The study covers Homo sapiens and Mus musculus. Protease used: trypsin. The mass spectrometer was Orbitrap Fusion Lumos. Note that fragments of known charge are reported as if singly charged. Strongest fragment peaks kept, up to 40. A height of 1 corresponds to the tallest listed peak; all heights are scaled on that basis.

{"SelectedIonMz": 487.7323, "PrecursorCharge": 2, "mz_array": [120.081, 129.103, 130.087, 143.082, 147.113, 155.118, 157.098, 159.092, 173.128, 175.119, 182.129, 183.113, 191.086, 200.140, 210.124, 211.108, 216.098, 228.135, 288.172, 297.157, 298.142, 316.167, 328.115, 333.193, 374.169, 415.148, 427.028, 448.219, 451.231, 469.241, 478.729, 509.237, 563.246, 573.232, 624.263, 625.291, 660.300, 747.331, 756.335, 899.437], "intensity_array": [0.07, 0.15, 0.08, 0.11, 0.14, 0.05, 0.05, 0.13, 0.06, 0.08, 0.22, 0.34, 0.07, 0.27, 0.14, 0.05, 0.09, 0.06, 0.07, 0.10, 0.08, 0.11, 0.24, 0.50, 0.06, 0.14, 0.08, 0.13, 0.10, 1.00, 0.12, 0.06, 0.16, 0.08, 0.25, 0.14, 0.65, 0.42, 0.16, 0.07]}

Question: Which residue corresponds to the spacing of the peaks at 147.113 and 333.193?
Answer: Spacing 186.080 -> tryptophan (W), residue mass 186.079.

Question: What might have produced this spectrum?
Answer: {"QVSPDDWK": "firm, 99%"}

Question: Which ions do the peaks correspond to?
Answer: y1 at 147.113, y2 at 333.193, y3 at 448.219, y4 at 563.246, y5 at 660.300, y6 at 747.331, y6++ at 374.169, b2 at 228.135, y1-H2O at 129.103, y1-NH3 at 130.087, y2-NH3 at 316.167, b2-H2O at 210.124, b2-NH3 at 211.108, b3-H2O at 297.157, b3-NH3 at 298.142, b5-H2O at 509.237, b6-H2O at 624.263, a2 at 200.140, precursor-H2O++ at 478.729, internal PDD at 328.115, internal SPDD at 415.148, immonium W at 159.092

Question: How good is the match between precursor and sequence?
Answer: Against the calculated m/z of 487.7325, the error is -0.5 ppm.

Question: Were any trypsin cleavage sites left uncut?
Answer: There are none.

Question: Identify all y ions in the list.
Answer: y1, y2, y3, y4, y5 and y6.